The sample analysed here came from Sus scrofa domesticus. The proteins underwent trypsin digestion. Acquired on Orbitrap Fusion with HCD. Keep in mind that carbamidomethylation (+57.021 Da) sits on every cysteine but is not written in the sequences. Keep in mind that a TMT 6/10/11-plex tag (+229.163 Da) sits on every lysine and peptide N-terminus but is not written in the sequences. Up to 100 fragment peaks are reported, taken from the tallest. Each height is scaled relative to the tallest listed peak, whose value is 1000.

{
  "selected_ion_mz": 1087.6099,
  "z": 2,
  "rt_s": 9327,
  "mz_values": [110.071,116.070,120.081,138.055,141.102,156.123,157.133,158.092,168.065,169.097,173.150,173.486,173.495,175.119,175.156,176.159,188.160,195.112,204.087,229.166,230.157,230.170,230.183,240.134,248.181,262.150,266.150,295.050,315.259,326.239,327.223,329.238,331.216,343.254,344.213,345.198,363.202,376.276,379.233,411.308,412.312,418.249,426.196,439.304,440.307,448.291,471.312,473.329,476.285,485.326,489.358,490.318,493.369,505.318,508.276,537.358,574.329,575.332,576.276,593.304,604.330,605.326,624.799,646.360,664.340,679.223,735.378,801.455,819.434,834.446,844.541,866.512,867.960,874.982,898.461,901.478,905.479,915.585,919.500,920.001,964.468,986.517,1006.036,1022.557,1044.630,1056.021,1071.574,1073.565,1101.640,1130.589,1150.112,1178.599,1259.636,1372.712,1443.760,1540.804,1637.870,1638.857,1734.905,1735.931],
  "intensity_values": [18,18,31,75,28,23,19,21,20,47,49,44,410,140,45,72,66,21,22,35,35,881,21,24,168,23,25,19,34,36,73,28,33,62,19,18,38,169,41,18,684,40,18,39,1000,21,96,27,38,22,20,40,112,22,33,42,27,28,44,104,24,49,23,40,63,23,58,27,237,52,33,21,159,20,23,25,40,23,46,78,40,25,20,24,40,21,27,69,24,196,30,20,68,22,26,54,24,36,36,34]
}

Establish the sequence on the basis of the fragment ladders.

A precursor at m/z 1087.6099 with charge 2+ means a neutral mass of 2173.205 Da.

y ladder (C-terminus first), start = water + proton (19.018):
y1 175.119: +156.101 = R
y2 262.150: +87.031 = S
y? 593.304: +331.154 = an unread stretch
y? 664.340: +71.036 = A
y? 735.378: +71.038 = A
y? 834.446: +99.068 = V
y? 905.479: +71.033 = A
y? 1073.565: +168.086 = tentatively A + P, order unknown
y? 1130.589: +57.024 = G
y? 1259.636: +129.047 = E
y? 1372.712: +113.076 = L/I
y? 1443.760: +71.048 = A
y? 1540.804: +97.044 = P
y? 1637.870: +97.066 = P
y? 1734.905: +97.035 = P
From the last y ion to the whole peptide (MH+): 439.31 = tentatively L/I + P, after taking off the terminal +229.16, order unknown

b ladder from the N-terminus, baseline proton = 1.007:
b1 327.223: +326.216 = P with the terminal +229.16
b2 440.307: +113.084 = L/I
b3 537.358: +97.051 = P
b? 915.585: +378.227 = an unread stretch
b? 1044.630: +129.045 = E
b? 1101.640: +57.010 = G

Together the steps give PLPPPALEG<gap 168.086>AVAA<gap 331.154>SR, with each open stretch written as its mass. I and L are not distinguished.

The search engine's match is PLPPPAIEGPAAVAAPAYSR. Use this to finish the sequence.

- PA: calculated 168.090, observed 168.086
- PAY: calculated 331.153, observed 331.154
Total: 2173.210 Da calculated, 2173.205 Da from the precursor.

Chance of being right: 99%
What each peak is: b2 (440.307) | cleaved tag (230.170) | a2 (412.312) | y17++ (819.434) | y12 (1130.589) | y18++ (867.960) | y1 (175.119) | y5 (593.304) | b1 (327.223) | y11 (1073.565) | y13 (1259.636) | y6 (664.340) | y7 (735.378) | y16 (1540.804) | y8 (834.446) | int PPPAIE (605.326) | int PA (169.097) | y5-NH3 (576.276) | b3 (537.358) | int PPAI (379.233) | y9 (905.479) | b8 (1044.630) | int PPPA (363.202) | int PPPAI (476.285) | y18 (1734.905) | int PPAIE (508.276) | int PA-CO (141.102) | y15 (1443.760) | int PPA (266.150) | b9 (1101.640) | int PAA (240.134) | y17 (1637.870) | y2 (262.150) | b7 (915.585) | y14 (1372.712) | y1-NH3 (158.092) | int PP (195.112)